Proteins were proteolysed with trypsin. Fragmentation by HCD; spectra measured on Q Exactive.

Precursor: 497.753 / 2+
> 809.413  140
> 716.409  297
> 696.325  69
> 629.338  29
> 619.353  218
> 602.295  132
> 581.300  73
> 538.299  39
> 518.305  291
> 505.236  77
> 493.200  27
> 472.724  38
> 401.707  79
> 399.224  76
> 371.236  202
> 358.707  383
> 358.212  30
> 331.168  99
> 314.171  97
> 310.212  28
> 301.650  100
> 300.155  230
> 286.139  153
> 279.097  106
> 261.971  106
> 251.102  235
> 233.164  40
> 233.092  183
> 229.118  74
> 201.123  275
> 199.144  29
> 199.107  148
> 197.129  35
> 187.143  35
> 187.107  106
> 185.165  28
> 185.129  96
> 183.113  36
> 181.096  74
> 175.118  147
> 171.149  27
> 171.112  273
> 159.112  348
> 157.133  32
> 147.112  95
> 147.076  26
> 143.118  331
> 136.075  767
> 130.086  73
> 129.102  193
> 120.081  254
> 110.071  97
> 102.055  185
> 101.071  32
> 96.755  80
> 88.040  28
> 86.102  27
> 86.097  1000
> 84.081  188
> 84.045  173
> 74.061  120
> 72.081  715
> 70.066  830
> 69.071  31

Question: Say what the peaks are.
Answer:
y1 +R: 175.118
y3 +PV: 371.236
y4 +F: 518.305
y5 +T: 619.353
y6 +P: 716.409
y6(2+): 358.707
b2 +YD: 279.097
a2: 251.102
int. PT-CO: 171.112
int. PT-H2O: 181.096
int. PV: 197.129
int. PT: 199.107
immonium P: 70.066
immonium V: 72.081
immonium T: 74.061
immonium D: 88.040
immonium F: 120.081
immonium Y: 136.075

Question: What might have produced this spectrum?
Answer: YDPTFPVR (very strong, 98%)